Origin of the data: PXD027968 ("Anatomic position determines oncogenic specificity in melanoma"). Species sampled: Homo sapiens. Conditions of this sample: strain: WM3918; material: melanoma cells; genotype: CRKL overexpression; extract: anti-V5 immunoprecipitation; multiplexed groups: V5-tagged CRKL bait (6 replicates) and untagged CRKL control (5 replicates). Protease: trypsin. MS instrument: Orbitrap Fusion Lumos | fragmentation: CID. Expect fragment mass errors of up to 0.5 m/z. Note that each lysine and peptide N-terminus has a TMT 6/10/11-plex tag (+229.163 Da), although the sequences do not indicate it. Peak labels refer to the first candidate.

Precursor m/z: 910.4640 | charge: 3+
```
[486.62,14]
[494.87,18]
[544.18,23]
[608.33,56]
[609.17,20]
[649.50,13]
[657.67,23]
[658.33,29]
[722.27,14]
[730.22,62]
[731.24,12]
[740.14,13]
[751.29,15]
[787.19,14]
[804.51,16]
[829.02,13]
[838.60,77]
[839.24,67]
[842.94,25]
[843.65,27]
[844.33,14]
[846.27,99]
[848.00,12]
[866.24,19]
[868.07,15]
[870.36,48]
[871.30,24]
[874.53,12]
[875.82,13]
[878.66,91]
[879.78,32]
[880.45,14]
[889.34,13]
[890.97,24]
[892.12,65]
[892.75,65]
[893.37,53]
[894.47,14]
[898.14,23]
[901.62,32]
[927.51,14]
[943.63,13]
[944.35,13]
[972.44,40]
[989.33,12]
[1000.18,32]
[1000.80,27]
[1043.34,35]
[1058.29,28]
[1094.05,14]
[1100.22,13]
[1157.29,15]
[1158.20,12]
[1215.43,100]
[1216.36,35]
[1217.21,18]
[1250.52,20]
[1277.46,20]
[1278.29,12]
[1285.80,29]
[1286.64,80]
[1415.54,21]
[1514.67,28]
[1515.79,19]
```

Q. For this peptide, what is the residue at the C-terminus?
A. R (arginine).

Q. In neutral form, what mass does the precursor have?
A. That works out to 2728.370 Da: (m/z − 1.00728) × 3.

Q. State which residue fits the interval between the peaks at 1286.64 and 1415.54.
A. The residue matching the gap of 128.90 is glutamate (E), residue mass 129.04.

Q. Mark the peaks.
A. 544.18 b3, 608.33 y10++, 658.33 y11++, 722.27 y12++, 730.22 b5, 731.24 b5 13C, 804.51 y6, 844.33 y15++, 944.35 y17++ or a7, 972.44 b7, 989.33 y8, 1000.18 y18++, 1043.34 b8, 1058.29 y19++, 1157.29 b10, 1215.43 y10, 1216.36 y10 13C, 1286.64 b11, 1415.54 b12, 1514.67 b13, 1515.79 b13 13C

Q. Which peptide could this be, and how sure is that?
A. GQEADLEAGGEEVPEANGSAGKR, probability 99%

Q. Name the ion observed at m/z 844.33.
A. The ion y15++ accounts for m/z 844.33: the last 15 residues (GGEEVPEANGSAGKR), charge 2+.

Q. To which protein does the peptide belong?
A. Cell growth-regulating nucleolar protein (LYAR, Q9NX58), residues 226 to 248.

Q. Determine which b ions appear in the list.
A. b3, b5, b7, b8, b10, b11, b12 and b13.